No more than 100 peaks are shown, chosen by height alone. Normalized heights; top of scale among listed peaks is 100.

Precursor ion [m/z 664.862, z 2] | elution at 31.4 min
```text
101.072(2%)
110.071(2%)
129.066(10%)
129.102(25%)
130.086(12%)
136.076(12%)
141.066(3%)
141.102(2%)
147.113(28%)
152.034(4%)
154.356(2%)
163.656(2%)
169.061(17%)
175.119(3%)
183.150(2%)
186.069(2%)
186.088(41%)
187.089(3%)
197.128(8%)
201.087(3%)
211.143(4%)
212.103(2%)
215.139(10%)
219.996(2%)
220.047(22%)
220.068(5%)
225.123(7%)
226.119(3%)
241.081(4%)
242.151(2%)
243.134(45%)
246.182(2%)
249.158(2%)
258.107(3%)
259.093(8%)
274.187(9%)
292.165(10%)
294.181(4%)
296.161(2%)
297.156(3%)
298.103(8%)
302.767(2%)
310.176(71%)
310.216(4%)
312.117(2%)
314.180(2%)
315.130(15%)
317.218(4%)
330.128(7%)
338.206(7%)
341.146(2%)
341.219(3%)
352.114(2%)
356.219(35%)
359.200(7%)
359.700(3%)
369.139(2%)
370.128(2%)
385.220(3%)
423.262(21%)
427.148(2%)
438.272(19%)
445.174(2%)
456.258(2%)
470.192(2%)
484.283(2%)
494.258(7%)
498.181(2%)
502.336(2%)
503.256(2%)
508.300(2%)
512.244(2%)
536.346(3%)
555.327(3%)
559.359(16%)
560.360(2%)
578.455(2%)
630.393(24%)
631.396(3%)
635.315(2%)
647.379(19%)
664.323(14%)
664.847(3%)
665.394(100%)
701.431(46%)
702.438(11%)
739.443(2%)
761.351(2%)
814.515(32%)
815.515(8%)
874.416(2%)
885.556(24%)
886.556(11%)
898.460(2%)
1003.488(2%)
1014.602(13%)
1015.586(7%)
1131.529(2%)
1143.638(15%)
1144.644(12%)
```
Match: GQEEALAAGK(+57.02)AVK
P(correct): 90%
Competing matches: n/a
Mods: carbamidomethylation on K10
Chemical formula: C56H97N17O20
Monoisotopic mass: 1327.7096 Da
Cleavages seen: 11 of 12
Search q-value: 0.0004
Order taken from the database: G1-Q2
Peaks accounted for:
y1	147.113
y2	246.182
y3	317.218
y4	502.336
y5	559.359
y6	630.393
y7	701.431
y8	814.515
y9	885.556
y10	1014.602
y11	1143.638
b2	186.088
b3	315.130
y1-H2O	129.102
y1-NH3	130.086
b2-NH3	169.061
b3-NH3	298.103
b4-NH3	427.148
b5-NH3	498.181
internal EEA-H2O	312.117
internal AGK(+57.02)	314.180
internal EEA	330.128
internal AAGK(+57.02)	385.220
immonium Q	101.072
b2 iso1	187.089
y5 iso1	560.360
y6 iso1	631.396
y7 iso1	702.438
y8 iso1	815.515
y9 iso1	886.556
y11 iso1	1144.644

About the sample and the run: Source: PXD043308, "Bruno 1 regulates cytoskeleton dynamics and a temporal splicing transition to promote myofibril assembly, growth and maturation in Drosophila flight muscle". The material is from Drosophila melanogaster. Conditions of this sample: material: flight muscle. Cleavage enzyme: trypsin. The measurements used Q Exactive HF as the mass spectrometer and HCD for fragmentation.